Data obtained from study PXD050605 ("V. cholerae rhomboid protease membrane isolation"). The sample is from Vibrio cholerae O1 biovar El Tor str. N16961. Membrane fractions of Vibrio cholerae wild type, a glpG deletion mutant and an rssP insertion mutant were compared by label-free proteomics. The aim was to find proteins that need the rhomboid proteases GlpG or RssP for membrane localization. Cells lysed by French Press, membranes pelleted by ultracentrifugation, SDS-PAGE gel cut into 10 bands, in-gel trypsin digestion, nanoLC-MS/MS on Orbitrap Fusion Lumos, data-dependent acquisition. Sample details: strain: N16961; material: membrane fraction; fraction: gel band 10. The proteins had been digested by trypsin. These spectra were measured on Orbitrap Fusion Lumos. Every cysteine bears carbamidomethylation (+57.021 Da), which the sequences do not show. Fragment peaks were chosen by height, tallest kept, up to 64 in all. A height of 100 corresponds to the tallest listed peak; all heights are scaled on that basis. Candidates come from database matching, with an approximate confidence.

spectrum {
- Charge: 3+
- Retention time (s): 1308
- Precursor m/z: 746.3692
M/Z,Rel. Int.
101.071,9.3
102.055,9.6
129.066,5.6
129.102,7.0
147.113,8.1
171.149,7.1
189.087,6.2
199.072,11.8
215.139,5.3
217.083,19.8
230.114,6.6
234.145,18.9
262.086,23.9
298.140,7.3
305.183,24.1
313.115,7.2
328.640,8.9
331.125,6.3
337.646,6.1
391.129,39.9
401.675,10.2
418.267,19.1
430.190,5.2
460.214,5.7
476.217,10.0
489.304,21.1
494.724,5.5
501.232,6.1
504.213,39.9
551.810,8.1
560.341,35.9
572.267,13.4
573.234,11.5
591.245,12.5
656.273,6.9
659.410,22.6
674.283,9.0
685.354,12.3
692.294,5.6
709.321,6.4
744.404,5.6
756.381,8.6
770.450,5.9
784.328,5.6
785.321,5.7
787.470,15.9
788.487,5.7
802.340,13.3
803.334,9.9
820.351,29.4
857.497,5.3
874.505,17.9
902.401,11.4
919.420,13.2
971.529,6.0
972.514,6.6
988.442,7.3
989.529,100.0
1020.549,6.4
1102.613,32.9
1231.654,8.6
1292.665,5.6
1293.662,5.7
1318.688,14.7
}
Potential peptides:
#1 M[Oxidation]NEISTQVSELN[Deamidated]SQVAALASK - high, 99%
Modified residues: oxidation on M1 and deamidation on N12
Molecular formula: C92H157N25O37S
Calculated monoisotopic mass: 2236.0893 Da
Mass error: -1.6 ppm
Explained intensity: 78%
Bonds covered: 19 of 20
Protein match: Major outer membrane lipoprotein Lpp (lpp, Q9KNA6)
Residues: 68-88
Precursor neutral mass: 2236.086 Da
Stretches of unproven order: M1-N2
Assignments: 147.113 -> y1; 234.145 -> y2; 305.183 -> y3; 418.267 -> y4; 489.304 -> y5; 560.341 -> y6; 659.410 -> y7; 787.470 -> y8; 874.505 -> y9; 989.529 -> y10; 1102.613 -> y11; 551.810 -> y11++; 1231.654 -> y12; 1318.688 -> y13; 262.086 -> b2; 391.129 -> b3; 504.213 -> b4; 591.245 -> b5; 692.294 -> b6; 820.351 -> b7; 919.420 -> b8; 129.102 -> y1-H2O; 770.450 -> y8-NH3; 573.234 -> b5-H2O; 674.283 -> b6-H2O; 802.340 -> b7-H2O; 902.401 -> b8-NH3; 988.442 -> b9-H2O; 476.217 -> a4; 189.087 -> int(ST); 199.072 -> int(SE-H2O); 217.083 -> int(SE); 230.114 -> int(TQ); 313.115 -> int(N[Deamidated]SQ-H2O); 331.125 -> int(N[Deamidated]SQ); 101.071 -> imm Q; 102.055 -> imm E